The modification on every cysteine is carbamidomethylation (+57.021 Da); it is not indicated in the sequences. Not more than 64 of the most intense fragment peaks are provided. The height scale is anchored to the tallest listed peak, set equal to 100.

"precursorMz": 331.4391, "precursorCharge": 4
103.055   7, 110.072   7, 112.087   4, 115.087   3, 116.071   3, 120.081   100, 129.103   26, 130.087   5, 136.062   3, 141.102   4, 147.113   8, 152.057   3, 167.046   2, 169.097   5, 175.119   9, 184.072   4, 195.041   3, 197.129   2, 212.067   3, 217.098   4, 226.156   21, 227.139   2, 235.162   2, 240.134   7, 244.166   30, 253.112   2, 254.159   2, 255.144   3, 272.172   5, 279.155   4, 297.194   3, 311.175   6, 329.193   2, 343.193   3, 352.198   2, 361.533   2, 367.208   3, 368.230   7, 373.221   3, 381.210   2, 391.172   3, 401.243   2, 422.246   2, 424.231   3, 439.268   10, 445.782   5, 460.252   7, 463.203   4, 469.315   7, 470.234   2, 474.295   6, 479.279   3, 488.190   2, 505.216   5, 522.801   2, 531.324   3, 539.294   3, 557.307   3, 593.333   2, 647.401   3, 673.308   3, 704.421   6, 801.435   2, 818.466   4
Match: FNNGPRPAPKPK
Posterior probability: 99%
PTMs: none; Error: +1.4 ppm; Backbone bonds with an ion: 6 of 11; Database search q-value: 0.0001; Order taken from the database: F1-N2, P5-A8, P9-K10
Ions assigned:
112.087: R-NH3 immonium
120.081: F immonium
129.103: y1-H2O
130.087: y1-NH3
141.102: internal PA-CO
147.113: y1
169.097: internal PA
226.156: y2-H2O
227.139: y2-NH3
235.162: y4++
244.166: y2
297.194: internal APK
445.782: y8++
469.315: y4
474.295: y9++
522.801: y10-NH3++
531.324: y10++
647.401: internal PRPAPK

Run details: Species: Neurospora crassa. Experimental condition: strain: FGSC 2489; genotype: wild type; medium: Vogel's salts, pre-grown on 2% sucrose; treatment: D-galacturonic acid + L-rhamnose; dose: 1 mM each; time: 2 minute. The sample was digested using trypsin. Spectrometer: Q Exactive.